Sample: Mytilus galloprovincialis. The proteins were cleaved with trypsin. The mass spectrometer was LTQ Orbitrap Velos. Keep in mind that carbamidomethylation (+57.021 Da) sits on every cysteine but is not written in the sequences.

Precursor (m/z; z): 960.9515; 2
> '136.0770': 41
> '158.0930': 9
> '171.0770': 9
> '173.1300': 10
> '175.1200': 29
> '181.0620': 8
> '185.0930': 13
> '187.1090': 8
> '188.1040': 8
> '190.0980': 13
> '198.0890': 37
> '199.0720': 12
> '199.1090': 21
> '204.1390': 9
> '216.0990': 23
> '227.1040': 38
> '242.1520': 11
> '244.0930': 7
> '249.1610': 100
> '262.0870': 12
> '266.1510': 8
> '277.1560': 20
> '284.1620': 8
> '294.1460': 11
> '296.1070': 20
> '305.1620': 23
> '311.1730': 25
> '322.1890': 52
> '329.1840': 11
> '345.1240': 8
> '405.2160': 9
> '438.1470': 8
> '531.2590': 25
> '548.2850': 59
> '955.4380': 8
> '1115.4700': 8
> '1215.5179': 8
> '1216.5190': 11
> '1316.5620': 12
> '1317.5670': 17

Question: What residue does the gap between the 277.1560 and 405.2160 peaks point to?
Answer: Difference 128.0600, in line with glutamine (Q) (residue mass 128.0586).

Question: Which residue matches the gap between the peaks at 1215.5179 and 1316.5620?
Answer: Gap: 101.0441 | Match: threonine (T) | Residue mass: 101.0477

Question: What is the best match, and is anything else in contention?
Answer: YIQSLTTCYNEPEFR
Match probability: 0.99
Alternative assignments: n/a

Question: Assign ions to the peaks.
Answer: 175.1200 (y1), 322.1890 (y2), 548.2850 (y4), 1215.5179 (y9), 1316.5620 (y10), 277.1560 (b2), 405.2160 (b3), 158.0930 (y1-NH3), 305.1620 (y2-NH3), 531.2590 (y4-NH3), 249.1610 (a2), 188.1040 (QS-CO internal), 198.0890 (QS-H2O internal), 199.1090 (EP-CO internal), 216.0990 (QS internal), 227.1040 (EP internal), 242.1520 (IQ internal), 244.0930 (NE internal), 262.0870 (TC internal), 311.1730 (IQS-H2O internal), 329.1840 (IQS internal), 438.1470 (CYN internal), 136.0770 (imm. Y), 1216.5190 (y9 13C), 1317.5670 (y10 13C)